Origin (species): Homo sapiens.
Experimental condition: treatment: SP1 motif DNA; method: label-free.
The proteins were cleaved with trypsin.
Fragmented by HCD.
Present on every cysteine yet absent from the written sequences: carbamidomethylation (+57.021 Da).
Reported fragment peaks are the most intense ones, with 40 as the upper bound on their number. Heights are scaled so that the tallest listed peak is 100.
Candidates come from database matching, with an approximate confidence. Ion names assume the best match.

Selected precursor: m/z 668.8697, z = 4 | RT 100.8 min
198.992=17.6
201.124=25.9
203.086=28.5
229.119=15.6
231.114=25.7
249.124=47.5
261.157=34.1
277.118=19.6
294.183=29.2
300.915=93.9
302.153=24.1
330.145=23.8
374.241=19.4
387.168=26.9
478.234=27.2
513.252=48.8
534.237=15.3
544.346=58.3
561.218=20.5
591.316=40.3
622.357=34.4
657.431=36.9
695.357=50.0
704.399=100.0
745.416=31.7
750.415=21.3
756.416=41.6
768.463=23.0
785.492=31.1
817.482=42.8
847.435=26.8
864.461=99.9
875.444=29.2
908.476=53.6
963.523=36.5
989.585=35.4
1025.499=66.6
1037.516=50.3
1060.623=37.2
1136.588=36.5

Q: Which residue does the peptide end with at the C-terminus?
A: The residue is lysine (K).

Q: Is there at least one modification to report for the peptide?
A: Yes, namely oxidation on M13.

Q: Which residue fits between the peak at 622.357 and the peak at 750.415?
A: It works out to 128.058, which fits glutamine (Q) (residue mass 128.059).

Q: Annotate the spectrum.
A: {"294.18": "y2", "261.16": "y4++", "622.36": "y5", "750.42": "y6", "864.46": "y7", "963.52": "y8", "478.23": "b4", "591.32": "b5", "704.40": "b6", "817.48": "b7", "756.42": "b13++", "847.44": "y7-NH3", "695.36": "int. PLHSLM[Oxidation]"}

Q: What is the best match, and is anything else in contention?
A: SDKFLIIPLHSLM[Oxidation]PTVNQTQVFK, 0.99

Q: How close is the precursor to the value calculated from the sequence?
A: The calculated m/z is 668.8675, so the error is +3.3 ppm.

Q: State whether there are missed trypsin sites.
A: Cleavage did not occur after K3; the total is 1.